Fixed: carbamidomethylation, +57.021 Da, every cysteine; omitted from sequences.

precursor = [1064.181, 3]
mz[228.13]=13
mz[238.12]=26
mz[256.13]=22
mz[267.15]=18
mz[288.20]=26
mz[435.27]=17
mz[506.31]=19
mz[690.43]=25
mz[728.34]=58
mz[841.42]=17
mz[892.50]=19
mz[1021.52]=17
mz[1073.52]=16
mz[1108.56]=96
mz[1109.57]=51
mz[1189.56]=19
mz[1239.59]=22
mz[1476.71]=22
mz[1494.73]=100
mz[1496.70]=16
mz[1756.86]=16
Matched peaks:
mz,ion
288.20,y2
435.27,y3
506.31,y4
690.43,y6
892.50,y8
1021.52,y9
1108.56,y10
1239.59,y11
1494.73,y14
1189.56,b11
1476.71,y14-H2O
728.34,b7-NH3
841.42,b8-NH3
228.13,internal NI
238.12,internal PGT-H2O
256.13,internal PGT
Putative peptide: QFNAGNIISDEVFFNPGTMSESDIAAFLR (confidence 0.90)
Chemical formula: C142H212N36O46S
Explained intensity: 82%
Observed mass: 3189.521 Da
Order not shown by the fragments: Q1-E11, V12-N15, P16-T18, S22-D23, I24-A25, L28-R29

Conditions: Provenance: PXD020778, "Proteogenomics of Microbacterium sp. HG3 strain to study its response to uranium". This sample is of Microbacterium sp. origin. Sample conditions: strain: HG3. The protease used was trypsin. The instrument used was Q Exactive HF.